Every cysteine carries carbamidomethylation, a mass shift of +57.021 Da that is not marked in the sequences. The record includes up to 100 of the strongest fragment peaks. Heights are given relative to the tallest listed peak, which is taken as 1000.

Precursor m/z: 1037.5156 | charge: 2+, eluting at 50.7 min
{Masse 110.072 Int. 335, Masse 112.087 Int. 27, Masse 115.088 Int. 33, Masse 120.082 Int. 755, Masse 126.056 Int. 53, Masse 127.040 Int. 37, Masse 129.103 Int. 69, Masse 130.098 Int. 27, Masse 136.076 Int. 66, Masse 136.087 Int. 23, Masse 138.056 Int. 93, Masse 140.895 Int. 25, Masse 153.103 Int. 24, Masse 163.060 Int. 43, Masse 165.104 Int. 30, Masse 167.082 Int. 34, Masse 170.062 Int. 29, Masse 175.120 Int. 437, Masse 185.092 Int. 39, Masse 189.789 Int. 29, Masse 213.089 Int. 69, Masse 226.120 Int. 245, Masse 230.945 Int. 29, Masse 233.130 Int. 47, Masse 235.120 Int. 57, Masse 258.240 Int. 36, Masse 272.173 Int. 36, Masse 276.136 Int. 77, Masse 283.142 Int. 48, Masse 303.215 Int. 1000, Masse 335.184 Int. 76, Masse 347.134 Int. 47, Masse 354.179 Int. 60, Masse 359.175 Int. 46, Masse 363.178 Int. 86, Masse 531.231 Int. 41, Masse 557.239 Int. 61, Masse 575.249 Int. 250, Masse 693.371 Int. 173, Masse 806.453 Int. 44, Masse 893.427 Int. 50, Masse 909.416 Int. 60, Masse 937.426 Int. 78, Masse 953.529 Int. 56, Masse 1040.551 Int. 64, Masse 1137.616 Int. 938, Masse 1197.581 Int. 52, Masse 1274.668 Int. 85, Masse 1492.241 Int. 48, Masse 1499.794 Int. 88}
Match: [Gln->pyro-Glu]-QSFQTPQHPSFLFQDKR
P(correct): 99%
Modified residues: cyclisation to pyroglutamate on the N-terminus
Molecular formula: C95H136N26O27
Intensity explained: 79%
Taxon: Homo sapiens
Neutral mass: 2073.017 Da
Order not fixed by the main ion series: Q1-T5, P6-Q7, F13-D15
Annotated peaks: 110.07 = immonium H | 112.09 = immonium R-NH3 | 120.08 = immonium F | 167.08 = int. PS-H2O | 175.12 = y_1 | 185.09 = int. PS | 226.12 = int. PQ | 235.12 = int. HP | 276.14 = int. FQ | 303.22 = y_2 | 363.18 = int. PQH | 557.24 = b_5-H2O | 575.25 = b_5 | 693.37 = y_5 | 806.45 = y_6 | 937.43 = b_8 | 953.53 = y_7 | 1040.55 = y_8 | 1137.62 = y_9 | 1274.67 = y_10 | 1499.79 = y_12

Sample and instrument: The sample was obtained from Homo sapiens. Fragmentation by HCD.